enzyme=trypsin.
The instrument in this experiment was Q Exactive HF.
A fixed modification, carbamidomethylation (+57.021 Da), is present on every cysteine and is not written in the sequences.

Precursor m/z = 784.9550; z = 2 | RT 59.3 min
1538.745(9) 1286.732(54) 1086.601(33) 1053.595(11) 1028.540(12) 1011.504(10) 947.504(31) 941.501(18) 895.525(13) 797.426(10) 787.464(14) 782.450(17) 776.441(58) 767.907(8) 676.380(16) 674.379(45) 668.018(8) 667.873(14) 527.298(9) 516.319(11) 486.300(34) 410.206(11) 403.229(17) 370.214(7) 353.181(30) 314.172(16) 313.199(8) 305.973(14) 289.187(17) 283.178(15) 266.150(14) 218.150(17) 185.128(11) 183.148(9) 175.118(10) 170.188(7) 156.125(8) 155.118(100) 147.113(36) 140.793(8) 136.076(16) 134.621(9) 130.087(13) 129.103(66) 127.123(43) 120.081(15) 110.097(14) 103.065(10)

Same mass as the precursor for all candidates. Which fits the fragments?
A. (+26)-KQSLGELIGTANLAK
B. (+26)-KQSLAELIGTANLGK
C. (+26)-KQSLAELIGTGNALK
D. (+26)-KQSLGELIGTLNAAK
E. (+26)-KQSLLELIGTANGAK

D fits best.

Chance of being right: 85%
Explained peaks: a1 at 127.123, y1-H2O at 129.103, y1-NH3 at 130.087, y1 at 147.113, b1 at 155.118, y2 at 218.150, b2-NH3 at 266.150, b2 at 283.178, y3 at 289.187, b3-NH3 at 353.181, b3 at 370.214, y4 at 403.229, y5 at 516.319, b10^2+ at 527.298, b13-NH3^2+ at 667.873, y7 at 674.379, b13^2+ at 676.380, parent-NH3^2+ at 776.441, b7 at 782.450, y8 at 787.464, b8 at 895.525, b10 at 1053.595, y11 at 1086.601, y13 at 1286.732